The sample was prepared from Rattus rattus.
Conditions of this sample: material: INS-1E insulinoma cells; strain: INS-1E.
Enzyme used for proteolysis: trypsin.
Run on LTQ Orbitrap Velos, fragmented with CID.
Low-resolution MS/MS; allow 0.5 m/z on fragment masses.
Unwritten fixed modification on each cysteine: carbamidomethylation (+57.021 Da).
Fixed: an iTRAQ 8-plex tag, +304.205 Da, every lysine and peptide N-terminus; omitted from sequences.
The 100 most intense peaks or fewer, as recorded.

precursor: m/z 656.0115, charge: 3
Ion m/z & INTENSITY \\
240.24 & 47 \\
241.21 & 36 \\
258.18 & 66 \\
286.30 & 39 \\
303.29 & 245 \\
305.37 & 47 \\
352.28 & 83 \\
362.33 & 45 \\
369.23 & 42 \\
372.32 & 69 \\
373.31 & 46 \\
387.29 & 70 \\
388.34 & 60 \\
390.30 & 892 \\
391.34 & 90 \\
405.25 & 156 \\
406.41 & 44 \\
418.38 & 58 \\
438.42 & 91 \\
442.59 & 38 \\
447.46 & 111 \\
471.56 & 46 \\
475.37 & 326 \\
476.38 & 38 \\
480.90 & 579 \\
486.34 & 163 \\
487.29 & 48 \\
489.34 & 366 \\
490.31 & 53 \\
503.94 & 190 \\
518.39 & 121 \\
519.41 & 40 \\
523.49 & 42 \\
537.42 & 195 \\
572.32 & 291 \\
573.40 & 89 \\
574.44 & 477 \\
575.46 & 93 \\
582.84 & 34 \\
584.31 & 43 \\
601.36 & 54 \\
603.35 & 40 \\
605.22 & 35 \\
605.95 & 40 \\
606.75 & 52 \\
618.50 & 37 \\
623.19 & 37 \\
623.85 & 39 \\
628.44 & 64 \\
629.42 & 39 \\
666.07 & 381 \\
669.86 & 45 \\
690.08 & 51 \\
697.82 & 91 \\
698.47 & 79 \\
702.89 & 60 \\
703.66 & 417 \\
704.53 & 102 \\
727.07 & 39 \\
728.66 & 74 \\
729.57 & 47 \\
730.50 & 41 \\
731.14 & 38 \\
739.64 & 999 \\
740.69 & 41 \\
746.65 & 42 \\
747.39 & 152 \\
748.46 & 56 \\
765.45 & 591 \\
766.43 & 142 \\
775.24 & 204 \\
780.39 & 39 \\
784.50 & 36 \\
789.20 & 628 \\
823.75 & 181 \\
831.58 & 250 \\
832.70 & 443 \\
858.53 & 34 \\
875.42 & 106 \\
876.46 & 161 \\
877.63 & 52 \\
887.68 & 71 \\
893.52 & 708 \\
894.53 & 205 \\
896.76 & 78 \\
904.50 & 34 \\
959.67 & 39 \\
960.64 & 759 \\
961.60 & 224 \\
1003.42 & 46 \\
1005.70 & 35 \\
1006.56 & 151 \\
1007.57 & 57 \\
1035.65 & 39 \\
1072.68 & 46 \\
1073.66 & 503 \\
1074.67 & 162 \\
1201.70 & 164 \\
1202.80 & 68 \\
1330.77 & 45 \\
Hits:
- GIVEQEIQEM(+15.99)VSQR (confident)
Modified residues: oxidation on M10 | Calculated monoisotopic mass: 1965.0144 Da | Mass error: -0.9 ppm | Matched intensity: 76% | Backbone bonds with an ion: 12 of 13 | Protein match: Huntingtin (Htt, P51111) | Residues: 2520-2533 | Observed mass: 1965.013 Da
Peak assignments: 739.64: b10++, 390.30: y3+, 960.64: b6+, 893.52: y7+, 789.20: b11++, 765.45: y6+, 480.90: b6++, 1073.66: b7+, 574.44: b3+, 832.70: b12++, 703.66: b4+, 666.07: b9++, 489.34: y4+, 475.37: b2+, 831.58: b5+, 303.29: y2+, 961.60: b6+ M+1, 894.53: y7+ M+1, 537.42: b7++, 503.94: y8++, 823.75: b12-H2O++, 1201.70: b8+, 1074.67: b7+ M+1, 876.46: y7-NH3+, 747.39: y6-H2O+, 1006.56: y8+, 766.43: y6+ M+1, 447.46: a2+ or y7++, 704.53: b4+ M+1, 575.46: b3+ M+1, 438.42: y7-H2O++, 391.34: y3+ M+1, 352.28: b4++, 372.32: y3-H2O+, 1202.80: b8+ M+1, 1007.57: y8+ M+1, 490.31: y4+ M+1, 877.63: y7-NH3+ M+1, 362.33: b1+, 1330.77: b9+, 476.38: b2+ M+1